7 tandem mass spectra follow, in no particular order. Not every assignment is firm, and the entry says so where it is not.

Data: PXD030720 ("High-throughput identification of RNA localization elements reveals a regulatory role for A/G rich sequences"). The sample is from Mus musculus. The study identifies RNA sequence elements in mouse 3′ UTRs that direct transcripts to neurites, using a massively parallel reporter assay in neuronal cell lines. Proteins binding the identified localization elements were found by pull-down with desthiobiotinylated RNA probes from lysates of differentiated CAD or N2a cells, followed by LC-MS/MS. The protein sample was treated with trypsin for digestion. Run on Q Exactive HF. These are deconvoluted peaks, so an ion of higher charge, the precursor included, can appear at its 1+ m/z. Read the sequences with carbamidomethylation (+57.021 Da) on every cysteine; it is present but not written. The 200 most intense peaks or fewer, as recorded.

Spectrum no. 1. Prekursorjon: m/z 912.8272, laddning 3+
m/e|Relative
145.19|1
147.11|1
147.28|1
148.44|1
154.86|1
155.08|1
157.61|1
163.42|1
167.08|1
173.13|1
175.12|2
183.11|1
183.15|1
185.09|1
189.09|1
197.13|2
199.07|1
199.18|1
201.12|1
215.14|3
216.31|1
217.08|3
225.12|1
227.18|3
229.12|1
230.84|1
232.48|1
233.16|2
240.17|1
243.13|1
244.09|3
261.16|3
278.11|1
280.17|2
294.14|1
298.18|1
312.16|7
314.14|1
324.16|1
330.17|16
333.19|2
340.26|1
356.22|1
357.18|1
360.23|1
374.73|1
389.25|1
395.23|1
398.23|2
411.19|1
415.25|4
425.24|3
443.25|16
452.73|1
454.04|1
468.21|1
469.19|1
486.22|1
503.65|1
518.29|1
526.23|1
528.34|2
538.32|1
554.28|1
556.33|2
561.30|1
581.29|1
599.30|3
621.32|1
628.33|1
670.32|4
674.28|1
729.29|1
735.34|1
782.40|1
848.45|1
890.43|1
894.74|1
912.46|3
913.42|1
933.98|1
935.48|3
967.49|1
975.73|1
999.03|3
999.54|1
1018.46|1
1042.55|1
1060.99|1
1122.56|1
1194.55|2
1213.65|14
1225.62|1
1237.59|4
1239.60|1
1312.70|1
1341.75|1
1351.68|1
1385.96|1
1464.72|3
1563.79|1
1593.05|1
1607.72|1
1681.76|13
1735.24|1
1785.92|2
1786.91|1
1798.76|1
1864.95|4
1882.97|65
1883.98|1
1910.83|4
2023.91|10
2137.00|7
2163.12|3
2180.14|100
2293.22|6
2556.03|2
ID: ISELLPSLPPESMKPLLNSQLDASR picked at isotope +1 [high, 90%]
Bond coverage: 12 of 24
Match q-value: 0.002
Order not fixed by the main ion series: I1-S2, P6-L8, P10-M13, P15-L17, N18-Q20, L21-D22, A23-S24
Annotation: 167.08 [internal-PS-H2O]; 173.13 [a2]; 175.12 [y1]; 183.11 [b2-H2O]; 185.09 [internal-PS]; 189.09 [internal-SE-CO]; 199.07 [internal-SE-H2O]; 199.18 [internal-LL-CO]; 201.12 [b2]; 215.14 [internal-EL-CO]; 217.08 [internal-SE]; 225.12 [internal-EL-H2O]; 227.18 [internal-LL]; 229.12 [internal-LD]; 243.13 [internal-EL]; 280.17 [internal-LPS-H2O]; 298.18 [internal-LPS]; 312.16 [b3-H2O]; 314.14 [internal-PES]; 324.16 [internal-PPE]; 330.17 [b3]; 333.19 [y3]; 356.22 [internal-ELL]; 357.18 [internal-QLD]; 395.23 [internal-PSLP]; 411.19 [internal-PPES]; 415.25 [a4]; 425.24 [b4-H2O]; 443.25 [b4]; 528.34 [a5]; 538.32 [b5-H2O]; 556.33 [b5]; 561.30 [y5]; 621.32 [internal-PSLPPE]; 670.32 [internal-PPESMK]; 890.43 [y8]; 1213.65 [y11]; 1341.75 [y12]; 1785.92 [y16]; 1786.91 [y16 M+1]; 1864.95 [y17-H2O]; 1882.97 [y17]; 1883.98 [y17 M+1]; 2163.12 [y20-NH3]; 2180.14 [y20]; 2293.22 [y21]

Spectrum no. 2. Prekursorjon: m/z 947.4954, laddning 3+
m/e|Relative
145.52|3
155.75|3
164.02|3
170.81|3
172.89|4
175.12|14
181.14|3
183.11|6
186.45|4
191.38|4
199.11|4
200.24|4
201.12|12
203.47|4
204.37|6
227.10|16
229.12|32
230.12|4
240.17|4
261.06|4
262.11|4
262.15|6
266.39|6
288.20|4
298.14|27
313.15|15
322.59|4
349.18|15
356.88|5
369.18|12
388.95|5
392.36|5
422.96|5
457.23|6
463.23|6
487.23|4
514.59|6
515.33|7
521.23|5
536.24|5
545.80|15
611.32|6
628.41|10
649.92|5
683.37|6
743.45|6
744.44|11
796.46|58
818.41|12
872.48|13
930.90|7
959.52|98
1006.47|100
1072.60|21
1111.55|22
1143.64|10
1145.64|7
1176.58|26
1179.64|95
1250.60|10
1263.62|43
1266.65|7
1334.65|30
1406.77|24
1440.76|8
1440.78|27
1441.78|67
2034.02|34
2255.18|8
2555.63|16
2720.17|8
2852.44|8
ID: LPLSNSALPSQALGGVASGLGMQNLNSSR picked at isotope +1 [high, 90%]
Bond coverage: 13 of 28
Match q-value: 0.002
Order not fixed by the main ion series: L1-A7, P9-A12, L13-G15, G19-L20, G21-M22, Q23-L25
Annotation: 175.12 [y1]; 262.15 [y2]; 313.15 [internal-PSQ]; 349.18 [y3]; 463.23 [y4]; 487.23 [internal-MQNL]; 683.37 [b7]; 796.46 [b8]; 818.41 [y7]; 1006.47 [y9]; 1176.58 [y11]; 1179.64 [b12]; 1263.62 [y12]; 1334.65 [y13]; 1406.77 [b15]

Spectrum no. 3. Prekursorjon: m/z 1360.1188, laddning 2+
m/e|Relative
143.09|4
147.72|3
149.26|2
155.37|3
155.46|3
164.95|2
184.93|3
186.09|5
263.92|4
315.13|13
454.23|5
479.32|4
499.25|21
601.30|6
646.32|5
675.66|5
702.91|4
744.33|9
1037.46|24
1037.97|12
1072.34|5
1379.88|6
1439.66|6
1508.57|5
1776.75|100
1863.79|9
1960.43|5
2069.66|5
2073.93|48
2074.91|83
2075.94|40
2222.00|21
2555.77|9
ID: GQELAFPLSPDWQVDYESYTW[+31.9898]R [very low, 35%]; alternatively something else [moderate, 65%]
Annotation: 186.09 [b2]; 315.13 [b3]; 499.25 [b5]; 646.32 [b6]; 744.33 [y5]; 1037.46 [y16²⁺]; 1037.97 [y16²⁺ M+1]; 1776.75 [y13]; 1863.79 [y14]; 2073.93 [y16]

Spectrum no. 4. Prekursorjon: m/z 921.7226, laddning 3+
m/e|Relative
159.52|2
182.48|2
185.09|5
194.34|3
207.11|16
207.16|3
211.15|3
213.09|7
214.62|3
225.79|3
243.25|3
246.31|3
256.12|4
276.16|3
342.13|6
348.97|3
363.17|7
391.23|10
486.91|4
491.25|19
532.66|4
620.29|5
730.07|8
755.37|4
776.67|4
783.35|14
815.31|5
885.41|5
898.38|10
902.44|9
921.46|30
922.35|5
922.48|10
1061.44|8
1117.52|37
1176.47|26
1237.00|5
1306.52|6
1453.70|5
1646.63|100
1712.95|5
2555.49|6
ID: AYQKPENAAGSPDEEDYDYESQEK [high, 90%]
Bond coverage: 10 of 23
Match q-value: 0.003
Order not fixed by the main ion series: A1-Q3, K4-A8, A9-S11, P12-E15, S21-Q22, E23-K24
Annotation: 185.09 [internal-SP]; 207.11 [a2]; 213.09 [internal-PD]; 276.16 [y2]; 342.13 [internal-PDE]; 363.17 [b3]; 491.25 [y4]; 620.29 [y5]; 783.35 [y6]; 815.31 [y13-NH3²⁺]; 885.41 [b8-NH3]; 898.38 [y7]; 902.44 [b8]; 1061.44 [y8]; 1117.52 [b11]; 1176.47 [y9]; 1646.63 [y13]

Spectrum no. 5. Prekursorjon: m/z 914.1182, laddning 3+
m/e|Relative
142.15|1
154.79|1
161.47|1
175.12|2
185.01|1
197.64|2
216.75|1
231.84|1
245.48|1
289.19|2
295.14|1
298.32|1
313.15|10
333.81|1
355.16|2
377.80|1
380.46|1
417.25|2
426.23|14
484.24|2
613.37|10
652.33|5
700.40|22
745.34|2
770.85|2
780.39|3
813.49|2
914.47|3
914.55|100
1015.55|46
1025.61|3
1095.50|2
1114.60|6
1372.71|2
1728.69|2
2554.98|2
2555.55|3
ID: PSQLPEQSSSAQQNGSVSDISPVQAAK [high, 90%]
Bond coverage: 12 of 26
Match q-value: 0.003
Order not fixed by the main ion series: P1-Q3, P5-E6, S8-Q13, N14-S16, S18-D19, P22-V23, A25-K27
Annotation: 289.19 [y3]; 295.14 [b3-H2O]; 313.15 [b3]; 355.16 [internal-PEQ]; 417.25 [y4]; 426.23 [b4]; 613.37 [y6]; 652.33 [b6]; 700.40 [y7]; 780.39 [b7]; 813.49 [y8]; 1015.55 [y10]; 1095.50 [b11-NH3]; 1114.60 [y11]; 1372.71 [y14]

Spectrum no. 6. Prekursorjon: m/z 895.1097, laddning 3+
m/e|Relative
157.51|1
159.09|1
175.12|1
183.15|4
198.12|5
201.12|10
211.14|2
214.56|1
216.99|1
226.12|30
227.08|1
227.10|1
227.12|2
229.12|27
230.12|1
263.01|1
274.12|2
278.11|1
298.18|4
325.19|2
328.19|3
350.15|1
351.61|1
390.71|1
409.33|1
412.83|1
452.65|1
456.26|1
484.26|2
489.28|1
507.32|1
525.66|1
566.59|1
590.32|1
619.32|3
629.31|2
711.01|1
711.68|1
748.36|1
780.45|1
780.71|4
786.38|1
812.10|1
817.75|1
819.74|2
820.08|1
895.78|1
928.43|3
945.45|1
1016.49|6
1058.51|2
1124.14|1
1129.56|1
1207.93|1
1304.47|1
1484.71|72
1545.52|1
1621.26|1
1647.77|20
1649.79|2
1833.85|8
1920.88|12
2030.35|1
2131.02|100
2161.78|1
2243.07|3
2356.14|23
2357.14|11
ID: VEVPQPLSWYPEELAW[+31.9898]HTNLSR [high, 90%]
Bond coverage: 13 of 21
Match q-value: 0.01
Order not fixed by the main ion series: V1-E2, P4-Q5, P6-L7, P11-E13, W16-H17, N19-S21
Annotation: 159.09 [immonium W]; 175.12 [y1]; 183.15 [internal-PL-CO]; 198.12 [internal-PQ-CO]; 201.12 [a2]; 211.14 [internal-PL]; 226.12 [internal-PQ]; 227.10 [internal-PE]; 227.12 [internal-PQ M+1]; 229.12 [b2]; 230.12 [b2 M+1]; 274.12 [internal-SW]; 298.18 [internal-PLS]; 325.19 [internal-VPQ]; 328.19 [b3]; 350.15 [internal-WY]; 484.26 [internal-PLSW]; 489.28 [y4]; 590.32 [y5]; 928.43 [y7-NH3]; 945.45 [y7]; 1016.49 [y8]; 1129.56 [y9]; 1484.71 [y12]; 1647.77 [y13]; 1833.85 [y14]; 1920.88 [y15]; 2131.02 [y17]; 2356.14 [y19]; 2357.14 [y19 M+1]

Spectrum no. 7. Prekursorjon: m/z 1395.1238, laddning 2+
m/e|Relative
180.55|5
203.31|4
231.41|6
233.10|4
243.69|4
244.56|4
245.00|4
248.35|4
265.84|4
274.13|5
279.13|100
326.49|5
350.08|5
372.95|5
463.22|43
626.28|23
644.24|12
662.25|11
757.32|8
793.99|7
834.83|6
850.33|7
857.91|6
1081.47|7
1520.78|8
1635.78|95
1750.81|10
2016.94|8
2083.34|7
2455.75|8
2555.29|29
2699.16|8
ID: DGEAGMTLTYDPTTAALHNGFYPSPY [high, 90%]
Bond coverage: 7 of 25
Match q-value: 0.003
Order not fixed by the main ion series: D1-T7, L8-Y10, P12-L17, H18-F21, P23-S24, P25-Y26
Annotation: 233.10 [internal-MT]; 279.13 [y2]; 463.22 [y4]; 626.28 [y5]; 644.24 [b7-H2O]; 662.25 [b7]; 757.32 [b8-H2O]; 1081.47 [y9]; 1635.78 [y15]; 1750.81 [y16]